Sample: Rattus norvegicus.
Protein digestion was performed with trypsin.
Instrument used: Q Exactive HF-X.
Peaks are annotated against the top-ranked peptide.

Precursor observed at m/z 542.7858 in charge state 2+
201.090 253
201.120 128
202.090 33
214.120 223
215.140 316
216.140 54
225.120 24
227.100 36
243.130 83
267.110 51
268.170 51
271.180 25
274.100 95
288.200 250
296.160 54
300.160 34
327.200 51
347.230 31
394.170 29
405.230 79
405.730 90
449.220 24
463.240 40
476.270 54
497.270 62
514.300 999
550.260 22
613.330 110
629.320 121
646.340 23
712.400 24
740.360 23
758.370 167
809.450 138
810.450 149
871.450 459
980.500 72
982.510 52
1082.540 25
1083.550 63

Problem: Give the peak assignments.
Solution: 288.200 y2 +LR, 514.300 y4 +PE, 629.320 y5 +D, 758.370 y6 +E, 871.450 y7 +L, 214.120 b2 +NV, 327.200 b3 +L, 271.180 y2-NH3, 497.270 y4-NH3, 740.360 y6-H2O, 227.100 PE internal

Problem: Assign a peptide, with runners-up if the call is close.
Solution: NVLEDPELR
Conf.: 99%
Not ruled out: none in contention